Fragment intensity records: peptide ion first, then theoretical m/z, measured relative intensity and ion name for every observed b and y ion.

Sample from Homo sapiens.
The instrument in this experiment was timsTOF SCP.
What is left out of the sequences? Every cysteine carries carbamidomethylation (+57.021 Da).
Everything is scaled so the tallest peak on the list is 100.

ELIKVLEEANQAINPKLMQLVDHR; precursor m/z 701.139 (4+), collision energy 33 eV
243.134	24	b2
312.178	100	y2
356.218	32	b3
384.212	5	y6^2
427.205	38	y3
477.779	30	b8^2
484.313	29	b4
506.274	33	y8^2
513.297	42	b9^2
526.273	30	y4
570.319	36	b10^2
570.321	41	y9^2
583.381	27	b5
618.848	17	y10^2
634.348	67	b11^2
639.357	22	y5
669.867	22	b12^2
675.869	44	y11^2
696.465	28	b6
732.411	30	y12^2
767.416	18	y6
767.930	41	y13^2
831.957	35	b15^2
831.959	32	y14^2
888.981	21	y15^2
898.456	30	y7
924.499	45	y16^2
954.551	26	b8
1011.540	10	y8
1025.588	24	b9
1053.542	10	y18^2
1139.631	5	b10
1139.635	12	y9
1236.688	19	y10
1267.689	16	b11

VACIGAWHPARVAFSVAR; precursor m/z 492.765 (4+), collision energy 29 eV
432.257	53	y4
537.314	48	y10^2
605.844	54	y11^2
650.362	52	y6
698.883	77	y12^2
749.430	16	y7
762.913	24	y14^2
819.455	100	y15^2

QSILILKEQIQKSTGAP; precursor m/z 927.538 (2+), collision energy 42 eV
244.129	100	y3
432.209	38	y5
442.266	70	b4
555.350	78	b5
1058.548	14	y10

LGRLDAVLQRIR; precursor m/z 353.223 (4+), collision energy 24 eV
288.203	21	y2
343.227	100	y5^2
428.280	74	y7^2
444.304	31	y3
485.793	70	y8^2
555.325	41	b5
725.430	12	b7

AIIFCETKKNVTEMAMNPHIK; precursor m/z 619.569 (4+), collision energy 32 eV
260.197	10	y2
298.213	15	b3
304.679	40	y5^2
370.200	25	y6^2
397.256	75	y3
405.718	31	y7^2
445.281	21	b4
471.238	42	y8^2
482.252	45	b8^2
494.309	100	y4
535.760	86	y9^2
586.284	29	y10^2
608.352	42	y5
635.818	48	y11^2
652.855	39	b11^2
703.379	51	b12^2
739.392	50	y6
767.900	39	b13^2
810.429	73	y7
820.934	25	y14^2
833.421	19	b14^2
868.939	28	b15^2
871.458	24	y15^2
935.979	21	y16^2
941.470	21	y8
963.497	20	b8
991.481	22	b17^2
1015.995	25	y17^2
1040.007	36	b18^2
1070.512	31	y9
1108.537	14	b19^2
1171.560	23	y10

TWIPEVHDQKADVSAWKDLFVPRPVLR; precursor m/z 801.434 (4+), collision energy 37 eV
288.134	100	b2
401.218	53	b3
484.324	7	y4
492.311	56	y8^2
548.853	8	y9^2
606.367	30	y10^2
670.414	37	y11^2
710.846	57	b12^2
737.478	45	y6
763.454	42	y12^2
798.972	47	y13^2
803.897	51	b14^2
836.547	36	y7
842.488	51	y14^2
863.441	31	b7
985.055	33	y17^2
1106.526	43	b9
1110.558	8	b19^2
1596.937	7	y13

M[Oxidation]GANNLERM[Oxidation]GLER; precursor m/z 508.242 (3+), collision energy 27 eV
389.205	66	y6^2
390.144	65	b4
453.727	100	y7^2
474.267	45	y4
510.269	90	y8^2
567.290	77	y9^2
610.282	18	b11^2
621.302	54	y5
624.312	62	y10^2
659.830	75	y11^2
674.803	52	b12^2
688.341	61	y12^2

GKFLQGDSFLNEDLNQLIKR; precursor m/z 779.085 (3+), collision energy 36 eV
303.214	58	y2
333.192	61	b3
386.245	79	y6^2
416.298	54	y3
442.787	77	y7^2
446.276	46	b4
529.382	92	y4
547.287	45	b10^2
564.822	91	y9^2
574.335	100	b5
604.309	61	b11^2
621.844	71	y10^2
631.356	56	b6
657.441	53	y5
668.830	67	b12^2
678.386	31	y11^2
726.344	73	b13^2
746.383	56	b7
751.920	66	y12^2
771.484	92	y6
795.436	51	y13^2
833.415	56	b8
839.907	70	b15^2
852.949	51	y14^2
881.460	32	y15^2
884.568	44	y7
945.489	58	y16^2
960.479	89	b17^2
980.484	65	b9
999.595	55	y8
1002.031	74	y17^2
1075.566	40	y18^2
1093.568	10	b10
1128.637	27	y9
1242.680	51	y10

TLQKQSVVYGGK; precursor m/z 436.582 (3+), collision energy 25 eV
204.134	64	y2
343.198	44	b3
343.695	76	b6^2
424.219	79	y4
483.274	50	y9^2
523.287	100	y5
524.295	66	b9^2
599.351	17	b5
603.846	35	y11^2
622.356	67	y6
686.383	53	b6
709.388	49	y7
785.452	56	b7
837.446	60	y8